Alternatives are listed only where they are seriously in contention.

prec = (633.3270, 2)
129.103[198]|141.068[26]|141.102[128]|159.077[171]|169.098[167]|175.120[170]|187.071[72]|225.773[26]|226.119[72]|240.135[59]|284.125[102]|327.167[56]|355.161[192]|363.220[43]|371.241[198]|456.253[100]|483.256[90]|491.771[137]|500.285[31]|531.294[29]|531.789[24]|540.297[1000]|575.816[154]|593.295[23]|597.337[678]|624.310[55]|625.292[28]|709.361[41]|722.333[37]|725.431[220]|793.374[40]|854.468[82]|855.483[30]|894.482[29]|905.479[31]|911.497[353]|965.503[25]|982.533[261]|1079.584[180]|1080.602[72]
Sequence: DAPAGEKPEPVR
Match probability: 99%
Elemental formula: C54H88N16O19 | Theoretical neutral mass: 1264.6412 Da | Error: -1.4 ppm | Backbone bonds with an ion: 10 of 11 | Neutral mass: 1264.639 Da
Fragment matches:
* 540.297 = y(10)++
* 597.337 = y(5)
* 911.497 = y(8)
* 982.533 = y(9)
* 725.431 = y(6)
* 371.241 = y(3)
* 355.161 = b(4)
* 1079.584 = y(10)
* 159.077 = a(2)
* 175.120 = y(1)
* 169.098 = int AP
* 575.816 = y(11)++
* 491.771 = y(9)++
* 141.102 = int AP-CO
* 284.125 = b(3)
* 456.253 = y(8)++
* 483.256 = y(4)-NH3
* 854.468 = y(7)
* 187.071 = b(2)
* 226.119 = int PAG
* 240.135 = int APA
* 327.167 = a(4)
* 363.220 = y(6)++
* 500.285 = y(4)
* 531.294 = y(10)-H2O++
* 965.503 = y(9)-NH3
* 531.789 = y(10)-NH3++

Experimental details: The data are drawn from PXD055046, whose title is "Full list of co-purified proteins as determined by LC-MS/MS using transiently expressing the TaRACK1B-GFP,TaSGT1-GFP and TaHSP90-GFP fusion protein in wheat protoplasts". The sample comes from Triticum aestivum. Sample details: material: protoplasts; genotype: transient expression of TaSGT1-GFP; treatment: bait TaSGT1-GFP; time: 16 h after transfection; extract: immunoprecipitation eluate. Proteolysis was carried out with trypsin. Fragmentation technique: HCD.